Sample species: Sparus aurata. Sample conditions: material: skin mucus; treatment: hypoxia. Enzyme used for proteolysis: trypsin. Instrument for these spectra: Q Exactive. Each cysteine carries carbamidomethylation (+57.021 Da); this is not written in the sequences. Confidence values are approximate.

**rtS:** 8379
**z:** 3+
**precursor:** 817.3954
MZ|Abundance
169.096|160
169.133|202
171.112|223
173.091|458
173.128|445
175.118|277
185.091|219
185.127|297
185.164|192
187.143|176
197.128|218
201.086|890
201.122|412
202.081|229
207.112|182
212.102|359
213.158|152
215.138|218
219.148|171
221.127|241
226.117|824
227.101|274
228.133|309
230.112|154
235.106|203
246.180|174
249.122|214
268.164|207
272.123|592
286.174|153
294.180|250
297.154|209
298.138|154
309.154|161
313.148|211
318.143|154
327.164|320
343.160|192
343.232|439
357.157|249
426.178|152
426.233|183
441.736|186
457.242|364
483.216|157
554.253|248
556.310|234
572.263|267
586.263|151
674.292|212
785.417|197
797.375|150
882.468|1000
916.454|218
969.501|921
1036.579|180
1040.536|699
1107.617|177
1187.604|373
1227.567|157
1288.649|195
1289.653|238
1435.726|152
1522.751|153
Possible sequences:
  AEAATGAPQMSFTFASPTQVYFK: 0.99
Mods: none
Calculated mass: 2449.1624 Da
Error: +0.8 ppm
Matched intensity: 66%
Bonds covered: 16 of 22
Precursor neutral mass: 2449.164 Da
Cleavage: one end was not made by the enzyme
Ion assignments: 882.47: y7+, 969.50: y8+, 201.09: b2+, 226.12: internal PQ, 1040.54: y9+, 272.12: b3+, 173.09: a2+, 1187.60: y10+, 457.24: y3+, 212.10: internal TQ-H2O, 327.16: internal PTQ, 228.13: internal QV, 572.26: b7+, 294.18: y2+, 357.16: internal PQM, 554.25: b7-H2O+, 221.13: internal FT-CO, 1289.65: y11+ 13C, 556.31: y4+, 185.09: internal SP, 249.12: internal FT, 297.15: internal APQ, 235.11: internal SF, 785.42: y6+, 1288.65: y11+, 343.16: b4+, 441.74: y7++, 426.23: internal PTQV, 207.11: internal SF-CO, 309.15: internal PTQ-H2O, 169.10: internal AP, 483.22: b6-H2O+, 230.11: internal TQ, 1522.75: y13+, 1435.73: y12+, 797.38: b9+